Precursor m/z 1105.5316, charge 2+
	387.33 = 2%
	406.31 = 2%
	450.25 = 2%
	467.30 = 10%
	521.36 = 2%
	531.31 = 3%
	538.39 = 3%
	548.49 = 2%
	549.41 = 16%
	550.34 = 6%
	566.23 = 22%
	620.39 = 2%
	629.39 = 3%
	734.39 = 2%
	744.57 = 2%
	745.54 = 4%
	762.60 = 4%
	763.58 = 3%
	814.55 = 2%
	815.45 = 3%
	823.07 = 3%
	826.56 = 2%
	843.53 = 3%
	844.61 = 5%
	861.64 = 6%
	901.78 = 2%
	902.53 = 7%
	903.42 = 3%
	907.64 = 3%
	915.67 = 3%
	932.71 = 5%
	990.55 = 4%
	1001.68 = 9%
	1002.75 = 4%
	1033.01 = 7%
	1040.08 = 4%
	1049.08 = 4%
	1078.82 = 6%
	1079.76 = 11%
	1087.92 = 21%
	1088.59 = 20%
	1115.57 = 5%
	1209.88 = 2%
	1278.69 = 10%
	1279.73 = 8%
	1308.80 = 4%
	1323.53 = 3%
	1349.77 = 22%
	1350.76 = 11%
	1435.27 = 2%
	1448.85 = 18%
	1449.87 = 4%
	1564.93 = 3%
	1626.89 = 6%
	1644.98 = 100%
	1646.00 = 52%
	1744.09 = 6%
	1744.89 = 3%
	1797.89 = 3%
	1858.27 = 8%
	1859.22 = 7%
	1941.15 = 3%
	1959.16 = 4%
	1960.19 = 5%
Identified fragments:
629.39 → y5
815.45 → y7 +GE
902.53 → y8 +S
1001.68 → y9 +V
1115.57 → y10 +N
1278.69 → y11 +Y
1349.77 → y12 +A
1448.85 → y13 +V
1644.98 → y15 +PV
823.07 → y15^2
1744.09 → y16 +V
1959.16 → y18 +TN
467.30 → b4
566.23 → b5 +V
762.60 → b7 +PV
861.64 → b8 +V
932.71 → b9 +A
1209.88 → b11 +YN
1308.80 → b12 +V
1626.89 → y15-H2O
1941.15 → y18-H2O
450.25 → b4-NH3
549.41 → b5-NH3
744.57 → b7-H2O
745.54 → b7-NH3
843.53 → b8-H2O
844.61 → b8-NH3
915.67 → b9-NH3
1078.82 → b10-NH3
1564.93 → b15-NH3
538.39 → a5
550.34 → b5-NH3 13C
903.42 → y8 13C
1002.75 → y9 13C
1279.73 → y11 13C
1350.76 → y12 13C
1449.87 → y13 13C
1646.00 → y15 13C
1960.19 → y18 13C
Assignment: NHTNVPVVAYNVSGEYSMTK
Chance of being right: 99%
Explained intensity: 75%
Bonds covered: 11 of 19
Precursor neutral mass: 2209.049 Da
Stretches of unproven order: N1-H2, T3-N4, P6-V7, G14-E15, Y16-K20

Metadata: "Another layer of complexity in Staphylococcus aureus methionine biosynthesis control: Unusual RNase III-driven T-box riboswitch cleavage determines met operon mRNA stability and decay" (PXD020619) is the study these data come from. Taxonomy: Staphylococcus aureus subsp. aureus str. Newman. Sample conditions: strain: Newman; material: cells; medium: chemically defined medium without methionine; treatment: methionine addition after methionine deprivation; dose: 10 mM methionine. For digestion, trypsin was used. Fragment masses are of low resolution, good to about 0.5 m/z.